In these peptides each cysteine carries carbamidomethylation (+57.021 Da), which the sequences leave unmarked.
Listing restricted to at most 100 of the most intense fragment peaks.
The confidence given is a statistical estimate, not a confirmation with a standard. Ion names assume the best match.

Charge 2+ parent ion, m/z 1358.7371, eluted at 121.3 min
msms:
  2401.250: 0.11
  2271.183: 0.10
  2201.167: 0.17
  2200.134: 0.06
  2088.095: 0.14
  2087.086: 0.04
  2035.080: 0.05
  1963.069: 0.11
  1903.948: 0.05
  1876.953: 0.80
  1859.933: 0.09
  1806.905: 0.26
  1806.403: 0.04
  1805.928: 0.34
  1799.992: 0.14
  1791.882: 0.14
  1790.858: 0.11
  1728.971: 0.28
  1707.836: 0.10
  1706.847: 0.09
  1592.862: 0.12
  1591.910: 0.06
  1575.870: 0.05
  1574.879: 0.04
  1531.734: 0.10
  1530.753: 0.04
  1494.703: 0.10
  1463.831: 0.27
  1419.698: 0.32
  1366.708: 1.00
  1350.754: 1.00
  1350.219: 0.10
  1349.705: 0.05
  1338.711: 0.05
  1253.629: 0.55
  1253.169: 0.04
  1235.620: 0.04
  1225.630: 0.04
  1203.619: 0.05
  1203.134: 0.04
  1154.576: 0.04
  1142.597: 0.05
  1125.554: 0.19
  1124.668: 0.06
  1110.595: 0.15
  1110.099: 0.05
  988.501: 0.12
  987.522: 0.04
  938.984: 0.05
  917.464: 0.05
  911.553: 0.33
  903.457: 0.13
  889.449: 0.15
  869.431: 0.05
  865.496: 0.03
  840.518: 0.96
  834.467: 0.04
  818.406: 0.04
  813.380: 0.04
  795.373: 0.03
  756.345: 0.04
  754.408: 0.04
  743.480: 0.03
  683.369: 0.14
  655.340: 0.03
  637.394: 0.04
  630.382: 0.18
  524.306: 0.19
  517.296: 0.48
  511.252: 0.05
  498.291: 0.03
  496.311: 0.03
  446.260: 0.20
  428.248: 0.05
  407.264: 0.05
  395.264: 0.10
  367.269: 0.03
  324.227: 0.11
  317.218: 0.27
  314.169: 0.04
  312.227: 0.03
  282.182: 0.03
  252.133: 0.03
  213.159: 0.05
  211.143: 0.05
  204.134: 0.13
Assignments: 204.134 (y2), 317.218 (y3), 446.260 (y4), 517.296 (y5), 630.382 (y6), 743.480 (y7), 840.518 (y8), 911.553 (y9), 1124.668 (y11), 1350.754 (y13), 1463.831 (y14), 1591.910 (y15), 1728.971 (y16), 1799.992 (y17), 1963.069 (y18), 1110.099 (y21(2+)), 1203.134 (y23(2+)), 213.159 (b2), 312.227 (b3), 498.291 (b5), 683.369 (b7), 754.408 (b8), 917.464 (b9), 988.501 (b10), 1125.554 (b11), 1253.629 (b12), 1366.708 (b13), 1706.847 (b16), 1805.928 (b17), 903.457 (b17(2+)), 1876.953 (b18), 938.984 (b18(2+)), 987.522 (b19(2+)), 2087.086 (b20), 2200.134 (b21), 2271.183 (b22), 428.248 (y4-H2O), 1574.879 (y15-NH3), 2088.095 (y20-NH3), 2201.167 (y21-H2O), 1235.620 (b12-H2O), 1349.705 (b13-NH3), 1859.933 (b18-NH3), 1225.630 (a12), 1338.711 (a13), 1350.219 (precursor-NH3(2+)), 211.143 (int(LP)), 282.182 (int(APL)), 314.169 (int(IAE)), 324.227 (int(PLI)), 395.264 (int(APLI)), 511.252 (int(PENVA)), 524.306 (int(PLIAE)), 637.394 (int(PLIAEL)), 1575.870 (y15-NH3 M+1), 1707.836 (b16 M+1)
Candidates, best first:
1) VLVADNAAYAHQLPENVAPLIAELGK - 99%
Formula: C123H198N32O37 | Precursor error: +0.0 ppm | Cleavages seen: 20 of 25 | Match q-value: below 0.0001 | Protein match: Electron transfer flavoprotein subunit alpha (etfA, Q9HZP7) | Taxon: Pseudomonas aeruginosa

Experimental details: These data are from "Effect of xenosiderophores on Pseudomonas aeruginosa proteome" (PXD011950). Species: Pseudomonas aeruginosa PAO1. Conditions of this sample: strain: PAO1; material: cell lysate; medium: iron-starvation medium. Proteolysis was carried out with trypsin. The measurements were made on Q Exactive.